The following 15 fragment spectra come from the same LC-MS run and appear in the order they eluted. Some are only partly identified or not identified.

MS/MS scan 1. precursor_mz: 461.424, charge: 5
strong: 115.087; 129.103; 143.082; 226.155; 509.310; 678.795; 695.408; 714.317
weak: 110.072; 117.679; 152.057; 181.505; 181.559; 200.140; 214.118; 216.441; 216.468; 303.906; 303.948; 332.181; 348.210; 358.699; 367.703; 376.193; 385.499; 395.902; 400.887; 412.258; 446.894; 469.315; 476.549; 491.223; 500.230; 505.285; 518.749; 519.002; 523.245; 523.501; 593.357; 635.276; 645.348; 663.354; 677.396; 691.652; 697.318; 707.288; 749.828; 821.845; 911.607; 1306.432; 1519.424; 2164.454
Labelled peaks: 376.193 [y3]; 491.223 [y4]; 707.288 [y6]; 635.276 [y11 2+]; 678.795 [y12 2+]; 714.317 [y13 2+]; 476.549 [y13 3+]; 749.828 [y14 2+]; 500.230 [y14 3+]; 697.318 [y20 3+]; 143.082 [b2]; 214.118 [b3]; 115.087 [a2]; 505.285 [int. PRPPG]; 110.072 [Imm-H]
Suggested sequence: AAAPRPPGSAASGRPHDDTDSNR - 0.90
Mods: none
Taxon: Mus musculus
Neutral mass: 2302.084 Da
Order taken from the database: P4-S9, G13-D17, D18-T19, S21-R23

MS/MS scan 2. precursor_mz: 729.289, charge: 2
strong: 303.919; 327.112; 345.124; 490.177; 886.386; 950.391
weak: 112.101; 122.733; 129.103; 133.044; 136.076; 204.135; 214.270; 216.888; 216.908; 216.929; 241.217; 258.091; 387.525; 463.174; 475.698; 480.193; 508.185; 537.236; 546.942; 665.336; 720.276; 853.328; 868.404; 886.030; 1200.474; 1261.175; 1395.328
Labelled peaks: 204.135 [y2]; 537.236 [y5]; 853.328 [y9]; 950.391 [y10]; 475.698 [y10 2+]; 1200.474 [y12]; 258.091 [b2]; 345.124 [b3]; 508.185 [b4]; 129.103 [y1-H2O]; 886.386 [y10-CH4SO]; 327.112 [b3-H2O]; 490.177 [b4-H2O]; 133.044 [a1]; 480.193 [a4]; 720.276 [precursor-H2O 2+]; 136.076 [Imm-Y]
Suggested sequence: C(+57.02)PSYPGSGDGEM(+15.99)GK - 0.90
Mods: carbamidomethylation on C1 and oxidation on M12
Taxon: Mus musculus
Neutral mass: 1456.563 Da
Order taken from the database: C1-P2, G6-D9, G10-M12, G13-K14

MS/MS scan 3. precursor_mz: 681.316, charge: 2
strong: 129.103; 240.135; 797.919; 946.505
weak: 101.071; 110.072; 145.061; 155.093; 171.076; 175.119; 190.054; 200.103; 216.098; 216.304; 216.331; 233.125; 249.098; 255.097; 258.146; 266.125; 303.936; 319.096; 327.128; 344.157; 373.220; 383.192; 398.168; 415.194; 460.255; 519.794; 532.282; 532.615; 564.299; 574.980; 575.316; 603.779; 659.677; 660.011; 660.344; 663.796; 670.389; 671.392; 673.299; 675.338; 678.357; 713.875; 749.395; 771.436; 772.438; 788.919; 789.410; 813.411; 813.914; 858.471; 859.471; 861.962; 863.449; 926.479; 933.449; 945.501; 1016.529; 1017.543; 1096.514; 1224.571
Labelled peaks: 175.119 [y1]; 933.449 [y7]; 1096.514 [y8]; 1224.571 [y9]; 266.125 [b2]; 603.779 [y9-H2O 2+]; 249.098 [b2-NH3]; 101.071 [Imm-Q]; 110.072 [Imm-H]
Suggested sequence: HQYQEEMIQR - 0.90
Mods: none
Taxon: Mus musculus
Neutral mass: 1360.617 Da
Order taken from the database: Q4-Q9
Apparently also in the isolation window: SGAQASSTPLSPTR [z=2] - 145.061 [b2]; 216.098 [b3]; 344.157 [b4]; 373.220 [y3]; 415.194 [b5]; 460.255 [y4]; 670.389 [y6]; 771.436 [y7]; 858.471 [y8]; 945.501 [y9]

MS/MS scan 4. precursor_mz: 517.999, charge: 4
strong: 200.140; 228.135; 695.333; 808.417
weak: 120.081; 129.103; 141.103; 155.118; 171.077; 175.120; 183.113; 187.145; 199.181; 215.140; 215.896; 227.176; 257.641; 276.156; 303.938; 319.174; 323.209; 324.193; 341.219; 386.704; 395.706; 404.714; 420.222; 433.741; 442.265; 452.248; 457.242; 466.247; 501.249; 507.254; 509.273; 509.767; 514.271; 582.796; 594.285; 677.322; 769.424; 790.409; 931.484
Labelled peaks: 175.120 [y1]; 514.271 [y5]; 257.641 [y5 2+]; 582.796 [y11 2+]; 594.285 [b17 3+]; 120.081 [Imm-F]
Suggested sequence: FPSEMNAQGDKVHNPAGNR - 0.60
Neutral mass: 2067.967 Da

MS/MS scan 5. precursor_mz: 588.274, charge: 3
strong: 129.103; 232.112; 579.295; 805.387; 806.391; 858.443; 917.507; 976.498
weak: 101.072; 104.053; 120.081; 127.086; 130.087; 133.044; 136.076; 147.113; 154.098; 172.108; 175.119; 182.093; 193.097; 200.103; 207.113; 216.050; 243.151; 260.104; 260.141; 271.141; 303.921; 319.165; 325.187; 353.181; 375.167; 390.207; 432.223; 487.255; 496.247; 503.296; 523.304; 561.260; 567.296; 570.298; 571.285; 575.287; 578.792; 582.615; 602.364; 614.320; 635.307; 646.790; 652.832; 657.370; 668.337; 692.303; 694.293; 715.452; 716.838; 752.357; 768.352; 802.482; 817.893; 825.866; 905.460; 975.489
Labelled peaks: 147.113 [y1]; 319.165 [y3]; 635.307 [y12 2+]; 716.838 [y13 2+]; 752.357 [y14 2+]; 260.104 [b2]; 694.293 [b6]; 129.103 [y1-H2O]; 130.087 [y1-NH3]; 133.044 [a1]; 232.112 [a2]; 101.072 [Imm-Q]; 136.076 [Imm-Y]
Suggested sequence: C(+57.02)VAYAESHDQALVGDK - 0.90
Mods: carbamidomethylation on C1
Neutral mass: 1761.800 Da
Order taken from the database: C1-V2, A5-E6, S7-V13, G14-D15
Apparently also in the isolation window: MKDSLVLQSR [z=2] - 175.119 [y1]; 260.141 [b2]; 375.167 [b3]; 390.207 [y3]; 503.296 [y4]; 575.287 [b5]; 602.364 [y5]; 802.482 [y7]; 917.507 [y8]

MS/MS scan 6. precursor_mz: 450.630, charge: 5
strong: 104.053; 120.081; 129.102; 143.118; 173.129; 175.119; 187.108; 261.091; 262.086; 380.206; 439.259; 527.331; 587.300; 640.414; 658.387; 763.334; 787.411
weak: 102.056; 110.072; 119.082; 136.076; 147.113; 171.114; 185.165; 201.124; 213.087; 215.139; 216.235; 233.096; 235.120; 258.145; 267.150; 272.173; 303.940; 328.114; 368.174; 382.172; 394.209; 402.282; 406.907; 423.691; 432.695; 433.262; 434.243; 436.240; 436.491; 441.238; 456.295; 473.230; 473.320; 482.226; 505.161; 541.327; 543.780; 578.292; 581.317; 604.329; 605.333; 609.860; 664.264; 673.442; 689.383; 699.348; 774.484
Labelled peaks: 147.113 [y1]; 787.411 [y6]; 394.209 [y6 2+]; 543.780 [y9 2+]; 587.300 [y10 2+]; 763.334 [b7]; 382.172 [b7 2+]; 482.226 [b9 2+]; 129.102 [y1-H2O]; 578.292 [y10-H2O 2+]; 473.230 [b9-H2O 2+]; 102.056 [Imm-E]; 110.072 [Imm-H]; 136.076 [Imm-Y]
Suggested sequence: VPGHEDQVTISGLEPDHKYK - 0.90
Mods: none
Neutral mass: 2248.114 Da
Order taken from the database: V1-Q7, V8-T9, G12-E14, P15-Y19

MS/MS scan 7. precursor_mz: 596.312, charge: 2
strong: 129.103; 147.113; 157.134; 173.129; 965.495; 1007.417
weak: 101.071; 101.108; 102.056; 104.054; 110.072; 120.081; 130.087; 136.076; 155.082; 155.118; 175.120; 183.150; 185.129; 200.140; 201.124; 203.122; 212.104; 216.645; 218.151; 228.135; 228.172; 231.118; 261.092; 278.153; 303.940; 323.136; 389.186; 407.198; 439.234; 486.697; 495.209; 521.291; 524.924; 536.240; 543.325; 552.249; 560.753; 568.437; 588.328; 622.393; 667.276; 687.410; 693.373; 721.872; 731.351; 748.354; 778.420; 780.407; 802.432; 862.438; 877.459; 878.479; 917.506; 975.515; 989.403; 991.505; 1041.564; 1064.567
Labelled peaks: 147.113 [y1]; 693.373 [y5]; 780.407 [y6]; 877.459 [y7]; 439.234 [y7 2+]; 991.505 [y8]; 201.124 [b2]; 129.103 [y1-H2O]; 130.087 [y1-NH3]; 228.172 [y2-H2O]; 173.129 [a2]; 731.351 [int. PSFYHV]; 101.108 [Imm-K]; 110.072 [Imm-H]; 120.081 [Imm-F]; 136.076 [Imm-Y]
Suggested sequence: SLNPSFYHVK - 0.99
Mods: none
Taxon: Mus musculus
Neutral mass: 1190.609 Da
Order taken from the database: S1-L2, F6-V9

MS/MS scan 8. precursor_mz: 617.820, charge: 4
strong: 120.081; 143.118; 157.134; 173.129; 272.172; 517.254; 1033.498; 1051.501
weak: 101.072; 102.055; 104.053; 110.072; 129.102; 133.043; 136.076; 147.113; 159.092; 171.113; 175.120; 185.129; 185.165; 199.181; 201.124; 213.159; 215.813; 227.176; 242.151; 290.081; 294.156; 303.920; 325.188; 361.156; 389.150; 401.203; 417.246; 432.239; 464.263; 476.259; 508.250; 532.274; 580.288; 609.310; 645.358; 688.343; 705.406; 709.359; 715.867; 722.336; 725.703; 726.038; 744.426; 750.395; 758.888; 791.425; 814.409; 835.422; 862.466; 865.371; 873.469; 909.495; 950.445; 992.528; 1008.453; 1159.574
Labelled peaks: 175.120 [y1]; 272.172 [y2]; 865.371 [y7]; 715.867 [y12 2+]; 171.113 [b2]; 464.263 [b5]; 705.406 [b8]; 909.495 [b10]; 143.118 [a2]; 242.151 [int. VAA]; 294.156 [int. VGH]; 325.188 [int. PLN]; 102.055 [Imm-E]; 110.072 [Imm-H]; 120.081 [Imm-F]; 136.076 [Imm-Y]
Suggested sequence: GIVGHVAAFGEPLNIKDAYEDPR - 0.90
Mods: none
Taxon: Mus musculus
Neutral mass: 2467.251 Da
Order taken from the database: G1-I2, V3-H5, V6-A8, F9-G10, P12-K16, D17-D21
Apparently also in the isolation window: SIC(+57.02)EVLDLER [z=2] - 201.124 [b2]; 361.156 [b3]; 417.246 [y3]; 532.274 [y4]; 645.358 [y5]; 744.426 [y6]; 873.469 [y7]; 1033.498 [y8]

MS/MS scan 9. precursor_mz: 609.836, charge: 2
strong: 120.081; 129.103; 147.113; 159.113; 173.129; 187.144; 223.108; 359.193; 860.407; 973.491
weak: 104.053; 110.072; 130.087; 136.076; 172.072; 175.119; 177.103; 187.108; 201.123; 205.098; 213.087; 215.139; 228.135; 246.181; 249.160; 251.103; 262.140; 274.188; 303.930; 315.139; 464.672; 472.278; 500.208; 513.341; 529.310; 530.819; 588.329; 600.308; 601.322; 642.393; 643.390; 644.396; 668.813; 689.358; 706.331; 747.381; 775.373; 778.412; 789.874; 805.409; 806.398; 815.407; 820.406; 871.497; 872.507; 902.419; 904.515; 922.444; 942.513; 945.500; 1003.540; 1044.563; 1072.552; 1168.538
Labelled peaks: 175.119 [y1]; 529.310 [y5]; 642.393 [y6]; 942.513 [y8]; 747.381 [b6]; 1044.563 [b9]; 249.160 [a2]; 601.322 [precursor-NH3 2+]; 136.076 [Imm-Y]
Suggested sequence: YLNWIGVPTR - 0.90
Mods: none
Taxon: Mus musculus
Neutral mass: 1217.657 Da
Order taken from the database: Y1-L2, N3-W4, V7-T9

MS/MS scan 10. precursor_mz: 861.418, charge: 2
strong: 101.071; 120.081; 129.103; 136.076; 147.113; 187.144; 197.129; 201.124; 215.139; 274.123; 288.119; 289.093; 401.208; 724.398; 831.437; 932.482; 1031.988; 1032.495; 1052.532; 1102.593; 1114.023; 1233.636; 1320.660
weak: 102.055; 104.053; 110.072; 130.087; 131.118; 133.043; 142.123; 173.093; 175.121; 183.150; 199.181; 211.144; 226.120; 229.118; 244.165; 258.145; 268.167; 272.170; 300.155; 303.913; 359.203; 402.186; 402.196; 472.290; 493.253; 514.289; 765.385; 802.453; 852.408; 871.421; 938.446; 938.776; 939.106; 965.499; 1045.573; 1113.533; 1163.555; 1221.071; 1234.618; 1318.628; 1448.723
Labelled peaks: 175.121 [y1]; 272.170 [y2]; 359.203 [y3]; 472.290 [y4]; 831.437 [y7]; 932.482 [y8]; 1045.573 [y9]; 1102.593 [y10]; 1233.636 [y11]; 1320.660 [y12]; 1448.723 [y13]; 274.123 [b2]; 402.186 [b3]; 514.289 [y9-H2O 2+]; 852.408 [precursor-H2O 2+]; 101.071 [Imm-Q]; 104.053 [Imm-M]; 120.081 [Imm-F]; 133.043 [Imm-C(cam)]
Suggested sequence: IC(+57.02)QSMGLTPFDLSPR - 0.90
Mods: carbamidomethylation on C2
Taxon: Mus musculus
Neutral mass: 1720.821 Da
Order taken from the database: I1-C2, P9-D11

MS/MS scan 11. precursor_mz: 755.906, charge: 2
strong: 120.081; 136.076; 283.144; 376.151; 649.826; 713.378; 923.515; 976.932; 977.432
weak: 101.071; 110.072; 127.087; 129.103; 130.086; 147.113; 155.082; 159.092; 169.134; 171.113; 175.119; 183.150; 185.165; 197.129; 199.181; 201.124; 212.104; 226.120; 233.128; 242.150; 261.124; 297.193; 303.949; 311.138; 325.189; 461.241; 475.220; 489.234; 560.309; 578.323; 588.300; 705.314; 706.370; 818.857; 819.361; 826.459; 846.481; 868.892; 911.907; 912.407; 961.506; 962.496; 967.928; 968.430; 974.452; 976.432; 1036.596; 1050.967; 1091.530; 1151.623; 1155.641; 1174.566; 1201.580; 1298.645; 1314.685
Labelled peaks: 147.113 [y1]; 974.452 [y7]; 1201.580 [y10]; 1298.645 [y11]; 649.826 [y11 2+]; 706.370 [y12 2+]; 129.103 [y1-H2O]; 130.086 [y1-NH3]; 185.165 [a2]; 101.071 [Imm-Q]; 136.076 [Imm-Y]
Suggested sequence: VLPGGILQMYYEK - 0.90
Mods: none
Taxon: Mus musculus
Neutral mass: 1509.797 Da
Order taken from the database: G4-I6, L7-E12

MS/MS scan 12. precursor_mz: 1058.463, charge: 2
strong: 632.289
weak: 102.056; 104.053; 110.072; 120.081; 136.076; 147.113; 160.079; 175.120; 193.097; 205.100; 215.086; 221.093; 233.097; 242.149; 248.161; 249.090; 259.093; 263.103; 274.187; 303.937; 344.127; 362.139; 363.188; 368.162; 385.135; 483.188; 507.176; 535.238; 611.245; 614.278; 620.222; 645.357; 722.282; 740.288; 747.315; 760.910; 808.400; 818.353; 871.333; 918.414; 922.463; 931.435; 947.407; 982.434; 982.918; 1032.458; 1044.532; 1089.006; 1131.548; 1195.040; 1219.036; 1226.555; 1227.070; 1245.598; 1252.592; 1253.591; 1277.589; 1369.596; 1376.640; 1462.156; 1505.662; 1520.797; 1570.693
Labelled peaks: 147.113 [y1]; 248.161 [y2]; 363.188 [y3]; 535.238 [y5]; 632.289 [y6]; 747.315 [y7]; 818.353 [y8]; 931.435 [y9]; 1044.532 [y10]; 1131.548 [y11]; 1245.598 [y12]; 1376.640 [y13]; 1505.662 [y14]; 221.093 [b2]; 368.162 [b3]; 483.188 [b4]; 611.245 [b5]; 740.288 [b6]; 871.333 [b7]; 1369.596 [b12]; 614.278 [y6-H2O]; 722.282 [b6-H2O]; 193.097 [a2]; 263.103 [int. FD]; 385.135 [int. DPGD]; 102.056 [Imm-E]; 104.053 [Imm-M]; 120.081 [Imm-F]; 136.076 [Imm-Y]
Suggested sequence: GYFDQEMNSILADPGDDTK - 0.99
Mods: none
Taxon: Mus musculus
Neutral mass: 2114.911 Da
Order taken from the database: G1-Y2, G15-D16

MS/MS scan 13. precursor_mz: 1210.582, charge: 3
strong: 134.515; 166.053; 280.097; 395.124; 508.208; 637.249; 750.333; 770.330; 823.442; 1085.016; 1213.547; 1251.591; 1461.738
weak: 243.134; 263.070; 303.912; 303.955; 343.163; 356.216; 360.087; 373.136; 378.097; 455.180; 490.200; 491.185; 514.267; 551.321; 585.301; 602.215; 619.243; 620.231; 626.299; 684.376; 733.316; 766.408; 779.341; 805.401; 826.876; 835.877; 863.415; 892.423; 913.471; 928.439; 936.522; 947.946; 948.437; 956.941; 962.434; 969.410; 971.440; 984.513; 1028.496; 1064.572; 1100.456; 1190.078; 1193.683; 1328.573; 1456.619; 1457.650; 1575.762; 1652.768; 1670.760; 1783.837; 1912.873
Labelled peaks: 1251.591 [y10]; 626.299 [y10 2+]; 1461.738 [y12]; 1575.762 [y13]; 514.267 [b5]; 585.301 [b6]; 684.376 [b7]; 805.401 [b14 2+]; 971.440 [b17 2+]; 1085.016 [b19 2+]; 1190.078 [b21 2+]; 962.434 [b17-H2O 2+]
Suggested sequence: NGKDVAVSYYHFDLMNSINPLPGTWEEYLEK - 0.90
Mods: none
Taxon: Mus musculus
Neutral mass: 3628.724 Da
Order taken from the database: N1-V5, S8-L14, M15-S17, P20-L21, P22-K31

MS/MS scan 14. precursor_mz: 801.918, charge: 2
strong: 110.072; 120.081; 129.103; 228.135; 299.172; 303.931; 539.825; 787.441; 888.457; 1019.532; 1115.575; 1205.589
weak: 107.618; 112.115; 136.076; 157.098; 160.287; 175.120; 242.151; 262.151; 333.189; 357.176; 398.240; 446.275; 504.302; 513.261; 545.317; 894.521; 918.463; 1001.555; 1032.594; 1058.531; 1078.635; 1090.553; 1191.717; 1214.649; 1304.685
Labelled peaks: 175.120 [y1]; 1205.589 [y10]; 228.135 [b3]; 299.172 [b4]; 398.240 [b5]; 787.441 [b8]; 1115.575 [b11]; 120.081 [Imm-F]
Suggested sequence: LGGAVLFEDRGTPDR - 0.90
Mods: none
Taxon: Mus musculus
Neutral mass: 1601.821 Da
Order taken from the database: L1-G3, L6-E8, D9-G11, T12-D14
Apparently also in the isolation window: GRLPQLSAAIALVGGISQQLQER [z=3] - 888.457 [y7]; 894.521 [b9]; 1078.635 [b11]; 1191.717 [b12]; 1214.649 [y11]

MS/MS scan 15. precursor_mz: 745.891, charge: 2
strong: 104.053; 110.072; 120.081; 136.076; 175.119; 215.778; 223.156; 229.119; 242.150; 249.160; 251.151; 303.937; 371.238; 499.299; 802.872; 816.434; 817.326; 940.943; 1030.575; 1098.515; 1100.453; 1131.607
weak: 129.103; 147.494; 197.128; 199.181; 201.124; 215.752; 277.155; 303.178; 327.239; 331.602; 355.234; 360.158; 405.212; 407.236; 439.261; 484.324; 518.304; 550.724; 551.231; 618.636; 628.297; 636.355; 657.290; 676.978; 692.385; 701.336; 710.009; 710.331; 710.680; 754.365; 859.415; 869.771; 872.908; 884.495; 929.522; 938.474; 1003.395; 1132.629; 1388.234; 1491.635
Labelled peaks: 175.119 [y1]; 371.238 [y3]; 484.324 [y4]; 816.434 [y7]; 929.522 [y8]; 1030.575 [y9]; 1131.607 [y10]; 229.119 [b2]; 360.158 [b3]; 201.124 [a2]; 104.053 [Imm-M]
Suggested sequence: DLMTTLSNMLPVR - 0.99
Mods: none
Taxon: Mus musculus
Neutral mass: 1489.767 Da
Order taken from the database: D1-L2, S7-M9, P11-V12
Apparently also in the isolation window: GALIYLLDMFC(+57.02)NSTHPQVR [z=3] - 242.150 [b3]; 355.234 [b4]; 499.299 [y4]; 636.355 [y5]; 938.474 [y8]; 1098.515 [y9]

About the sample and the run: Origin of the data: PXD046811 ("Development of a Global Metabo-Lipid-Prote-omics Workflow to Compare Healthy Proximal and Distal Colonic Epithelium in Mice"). Source species: Mus musculus. Digestion was done with trypsin. The spectra come from Q Exactive HF-X, and fragmentation was by HCD.